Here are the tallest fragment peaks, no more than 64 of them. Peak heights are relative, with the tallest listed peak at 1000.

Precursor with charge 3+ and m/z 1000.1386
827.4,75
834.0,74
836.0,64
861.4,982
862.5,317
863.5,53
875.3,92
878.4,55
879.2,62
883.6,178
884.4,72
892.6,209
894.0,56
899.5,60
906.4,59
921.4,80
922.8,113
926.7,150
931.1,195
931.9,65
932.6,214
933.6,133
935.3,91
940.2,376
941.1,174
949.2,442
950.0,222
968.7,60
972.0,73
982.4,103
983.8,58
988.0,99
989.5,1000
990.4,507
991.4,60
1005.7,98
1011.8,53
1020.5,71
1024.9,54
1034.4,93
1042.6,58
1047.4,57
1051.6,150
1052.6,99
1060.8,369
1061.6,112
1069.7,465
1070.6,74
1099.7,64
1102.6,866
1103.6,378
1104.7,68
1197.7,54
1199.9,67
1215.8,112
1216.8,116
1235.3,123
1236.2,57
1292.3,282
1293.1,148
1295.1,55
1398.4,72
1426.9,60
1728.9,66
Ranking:
1) SGHSVSSAGDVNGDGLDDLIIGAPYANPDGK, probability 90%
Modified residues: none; Explained intensity: 68%; Cleavages seen: 11 of 30
Ion assignments:
989.5,y10
861.4,y8
1102.6,y11
990.4,y10 13C
1069.7,b23++
949.2,b20++
1103.6,y11 13C
940.2,b20-H2O++
1060.8,b23-H2O++
862.5,y8 13C
1292.3,b27++
932.6,y9
892.6,b19++
883.6,b19-H2O++
933.6,y9 13C
1235.3,b26++
922.8,y18++
1215.8,y12
1005.7,b21++
1034.4,b22++
1398.4,b29++
1728.9,y17
836.0,b18++
1197.7,y12-H2O

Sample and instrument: Organisms in this study: Bathymodiolus thermophilus and Bathymodiolus azoricus. Conditions of this sample: material: gill tissue. Proteins were cut into peptides with trypsin. Fragment tolerance: 0.5 m/z.